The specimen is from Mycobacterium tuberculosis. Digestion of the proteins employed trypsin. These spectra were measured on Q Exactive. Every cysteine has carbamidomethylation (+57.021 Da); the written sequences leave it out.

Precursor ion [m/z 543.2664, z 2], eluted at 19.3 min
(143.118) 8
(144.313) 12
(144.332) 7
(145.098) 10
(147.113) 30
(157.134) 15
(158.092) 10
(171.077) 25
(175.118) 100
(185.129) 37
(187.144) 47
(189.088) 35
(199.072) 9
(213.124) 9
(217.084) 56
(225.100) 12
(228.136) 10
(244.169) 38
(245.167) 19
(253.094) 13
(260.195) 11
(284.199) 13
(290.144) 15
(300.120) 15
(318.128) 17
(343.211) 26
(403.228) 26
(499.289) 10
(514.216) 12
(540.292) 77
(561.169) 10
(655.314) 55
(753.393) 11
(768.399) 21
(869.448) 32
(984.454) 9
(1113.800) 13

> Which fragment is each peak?
175.118	y1 +R
290.144	y2 +D
403.228	y3 +I
540.292	y4 +H
655.314	y5 +D
768.399	y6 +L
869.448	y7 +T
217.084	b2 +TD
318.128	b3 +T
158.092	y1-NH3
199.072	b2-H2O
300.120	b3-H2O
189.088	a2
253.094	int. DH

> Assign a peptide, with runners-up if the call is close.
TDTLDHIDR, probability 99%

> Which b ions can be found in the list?
b2 and b3.

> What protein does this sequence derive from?
Probable lipoprotein aminopeptidase LpqL (lpqL, P96264), residues 451 to 459.